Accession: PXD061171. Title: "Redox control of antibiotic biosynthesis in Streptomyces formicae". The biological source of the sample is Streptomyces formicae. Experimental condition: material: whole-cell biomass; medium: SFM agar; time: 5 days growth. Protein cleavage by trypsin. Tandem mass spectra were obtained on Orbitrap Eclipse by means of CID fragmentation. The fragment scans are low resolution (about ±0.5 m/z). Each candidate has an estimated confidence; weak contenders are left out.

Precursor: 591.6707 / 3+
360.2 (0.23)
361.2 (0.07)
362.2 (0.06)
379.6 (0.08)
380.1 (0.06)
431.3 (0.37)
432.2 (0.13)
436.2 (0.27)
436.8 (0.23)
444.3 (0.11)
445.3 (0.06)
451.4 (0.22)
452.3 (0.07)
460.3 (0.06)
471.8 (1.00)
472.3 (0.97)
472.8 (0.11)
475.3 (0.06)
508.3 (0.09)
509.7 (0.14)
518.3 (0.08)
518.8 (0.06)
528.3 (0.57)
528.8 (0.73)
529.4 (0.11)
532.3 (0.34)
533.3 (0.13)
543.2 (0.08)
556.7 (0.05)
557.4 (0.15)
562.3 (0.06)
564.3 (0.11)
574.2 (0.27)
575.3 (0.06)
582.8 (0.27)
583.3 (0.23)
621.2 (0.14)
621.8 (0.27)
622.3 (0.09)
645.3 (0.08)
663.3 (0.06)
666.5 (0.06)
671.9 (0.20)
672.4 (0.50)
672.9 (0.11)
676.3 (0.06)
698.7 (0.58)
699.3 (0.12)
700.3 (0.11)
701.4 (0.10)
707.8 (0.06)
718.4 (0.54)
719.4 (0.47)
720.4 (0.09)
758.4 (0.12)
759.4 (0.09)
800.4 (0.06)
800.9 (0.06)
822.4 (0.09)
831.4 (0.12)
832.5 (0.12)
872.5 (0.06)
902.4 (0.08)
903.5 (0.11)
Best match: (+304.21)-GDPALIALWTANAR [near certain, 99%]
Chemical formula: C74[13C]7H130N20[15N]2O22
Calculated monoisotopic mass: 1771.9906 Da
Backbone bonds with an ion: 9 of 13
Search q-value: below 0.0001
Peak labels: y3 = 360.2, y4 = 431.3, y5 = 532.3, y6 = 718.4, y7 = 831.4, y8 = 902.4, y9++ = 508.3, b3 = 574.2, b4 = 645.3, b5 = 758.4, b7++ = 471.8, b8++ = 528.3, b10++ = 672.4, b11-H2O++ = 698.7, y3 iso1 = 361.2, y4 iso1 = 432.2, y5 iso1 = 533.3, b3 iso1 = 575.3